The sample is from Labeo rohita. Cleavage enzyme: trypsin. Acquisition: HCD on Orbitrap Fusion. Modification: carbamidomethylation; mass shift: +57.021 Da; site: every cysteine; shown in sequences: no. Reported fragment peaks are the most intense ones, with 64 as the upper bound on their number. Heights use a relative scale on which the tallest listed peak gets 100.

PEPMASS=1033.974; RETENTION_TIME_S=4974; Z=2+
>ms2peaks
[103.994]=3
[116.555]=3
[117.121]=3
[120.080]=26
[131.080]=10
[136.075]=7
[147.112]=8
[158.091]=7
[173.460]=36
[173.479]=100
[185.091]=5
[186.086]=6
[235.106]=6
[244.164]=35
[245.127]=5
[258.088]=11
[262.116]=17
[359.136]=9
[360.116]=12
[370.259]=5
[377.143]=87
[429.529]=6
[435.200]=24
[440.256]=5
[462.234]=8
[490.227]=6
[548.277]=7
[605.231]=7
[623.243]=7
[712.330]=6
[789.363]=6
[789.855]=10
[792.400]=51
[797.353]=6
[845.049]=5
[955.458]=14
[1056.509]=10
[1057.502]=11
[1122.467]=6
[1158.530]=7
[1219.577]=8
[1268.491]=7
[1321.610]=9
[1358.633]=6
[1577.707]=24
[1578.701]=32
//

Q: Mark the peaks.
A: 120.080 F immonium, 136.075 Y immonium, 147.112 y1, 245.127 int(PF), 258.088 int(PC), 262.116 b2, 359.136 b3-H2O, 360.116 b3-NH3, 377.143 b3, 435.200 y3, 462.234 a4, 490.227 b4, 548.277 y4, 623.243 int(PCTYT), 789.363 y12++, 792.400 y6, 955.458 y7, 1056.509 y8, 1219.577 y9, 1577.707 y12, 1578.701 y12 M+1

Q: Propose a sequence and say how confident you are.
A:
1. FNDLPCTYTYPFICQK - 0.99